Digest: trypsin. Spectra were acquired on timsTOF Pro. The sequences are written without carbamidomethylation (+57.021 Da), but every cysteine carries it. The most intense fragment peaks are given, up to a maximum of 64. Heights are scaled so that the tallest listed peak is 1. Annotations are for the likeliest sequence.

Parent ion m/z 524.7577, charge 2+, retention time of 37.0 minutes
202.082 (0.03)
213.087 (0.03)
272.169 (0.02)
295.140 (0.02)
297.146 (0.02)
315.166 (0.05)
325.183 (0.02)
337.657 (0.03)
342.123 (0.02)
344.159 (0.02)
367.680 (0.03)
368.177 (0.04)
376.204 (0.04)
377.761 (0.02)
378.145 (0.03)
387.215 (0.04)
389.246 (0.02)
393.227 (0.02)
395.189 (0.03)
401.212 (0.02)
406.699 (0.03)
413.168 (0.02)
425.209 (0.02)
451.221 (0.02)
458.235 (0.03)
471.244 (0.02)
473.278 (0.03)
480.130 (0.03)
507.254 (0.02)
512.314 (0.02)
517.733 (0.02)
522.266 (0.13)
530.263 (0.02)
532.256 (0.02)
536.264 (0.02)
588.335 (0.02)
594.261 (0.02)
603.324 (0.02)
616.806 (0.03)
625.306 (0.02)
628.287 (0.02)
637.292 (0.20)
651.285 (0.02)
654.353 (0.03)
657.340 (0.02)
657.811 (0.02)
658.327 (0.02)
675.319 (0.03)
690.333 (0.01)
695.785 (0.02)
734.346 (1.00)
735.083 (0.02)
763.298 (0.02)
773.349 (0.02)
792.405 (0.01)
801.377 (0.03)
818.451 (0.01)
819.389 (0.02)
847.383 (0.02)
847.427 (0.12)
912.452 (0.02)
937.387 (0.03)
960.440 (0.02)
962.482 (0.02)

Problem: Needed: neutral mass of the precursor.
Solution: 1047.501 Da. Working: subtract the proton mass 1.00728 from the m/z, then multiply by 2.

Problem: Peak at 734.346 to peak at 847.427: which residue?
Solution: The two peaks differ by 113.081; this matches leucine or isoleucine (L/I), residue mass 113.084.

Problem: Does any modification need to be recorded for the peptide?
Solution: No.

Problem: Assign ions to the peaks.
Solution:
| m/z | ion |
|---|---|
| 393.23 | y3 +AFR |
| 522.27 | y4 +E |
| 637.29 | y5 +D |
| 734.35 | y6 +P |
| 367.68 | y6++ |
| 847.43 | y7 +L |
| 202.08 | b2 +SN |
| 315.17 | b3 +L |
| 376.20 | y3-NH3 |
| 395.19 | b4-NH3 |
| 213.09 | int PD |
| 413.17 | int PDEA |

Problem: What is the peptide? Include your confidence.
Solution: SNLPDEAFR
Estimated confidence: 99%

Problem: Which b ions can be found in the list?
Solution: b2 and b3.

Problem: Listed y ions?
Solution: y3, y4, y5, y6 and y7.

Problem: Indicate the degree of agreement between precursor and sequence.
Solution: The error is +2.2 ppm relative to the theoretical m/z of 524.7565.

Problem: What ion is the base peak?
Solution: That peak, m/z 734.346, is y6: the last 6 residues (PDEAFR), charge 1+.